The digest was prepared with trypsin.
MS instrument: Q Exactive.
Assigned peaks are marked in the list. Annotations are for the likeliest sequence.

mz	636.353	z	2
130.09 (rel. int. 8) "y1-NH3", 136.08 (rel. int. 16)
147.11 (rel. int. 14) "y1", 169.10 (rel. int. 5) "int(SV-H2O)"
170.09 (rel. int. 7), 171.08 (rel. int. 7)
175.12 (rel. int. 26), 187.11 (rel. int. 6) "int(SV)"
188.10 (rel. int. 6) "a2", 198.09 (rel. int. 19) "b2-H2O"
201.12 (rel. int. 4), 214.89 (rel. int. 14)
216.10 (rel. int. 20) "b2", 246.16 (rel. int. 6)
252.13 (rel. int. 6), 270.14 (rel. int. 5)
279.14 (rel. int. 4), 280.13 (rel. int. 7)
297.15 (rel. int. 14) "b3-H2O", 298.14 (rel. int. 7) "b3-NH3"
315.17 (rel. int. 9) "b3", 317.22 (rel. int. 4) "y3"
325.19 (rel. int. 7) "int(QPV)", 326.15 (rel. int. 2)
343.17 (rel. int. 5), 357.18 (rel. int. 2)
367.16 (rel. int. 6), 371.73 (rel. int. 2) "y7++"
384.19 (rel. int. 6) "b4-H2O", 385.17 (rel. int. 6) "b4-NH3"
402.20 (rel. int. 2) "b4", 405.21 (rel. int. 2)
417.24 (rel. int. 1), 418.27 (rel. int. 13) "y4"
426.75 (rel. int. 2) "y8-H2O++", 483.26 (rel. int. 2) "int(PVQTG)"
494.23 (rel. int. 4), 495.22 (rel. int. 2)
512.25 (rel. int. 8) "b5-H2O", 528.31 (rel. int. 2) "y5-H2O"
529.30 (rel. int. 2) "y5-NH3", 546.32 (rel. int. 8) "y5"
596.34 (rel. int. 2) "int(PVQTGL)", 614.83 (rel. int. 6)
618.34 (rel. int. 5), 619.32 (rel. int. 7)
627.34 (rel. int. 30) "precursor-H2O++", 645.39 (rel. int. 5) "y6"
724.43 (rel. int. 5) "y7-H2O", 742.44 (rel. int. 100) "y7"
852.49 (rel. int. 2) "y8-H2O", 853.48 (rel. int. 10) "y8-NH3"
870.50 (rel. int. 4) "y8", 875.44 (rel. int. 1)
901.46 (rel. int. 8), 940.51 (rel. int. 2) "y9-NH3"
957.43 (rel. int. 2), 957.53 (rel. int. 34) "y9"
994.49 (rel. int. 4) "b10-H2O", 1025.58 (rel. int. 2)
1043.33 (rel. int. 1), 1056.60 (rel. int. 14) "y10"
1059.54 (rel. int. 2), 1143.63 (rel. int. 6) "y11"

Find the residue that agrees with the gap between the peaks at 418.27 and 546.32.
Between the peaks lies a gap of 128.05, matching glutamine (Q), for which the residue mass is 128.06.

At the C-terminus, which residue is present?
Lysine (K).

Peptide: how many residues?
Residues: 12.

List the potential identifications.
QSVSQPVQTGLK (prob. 99%)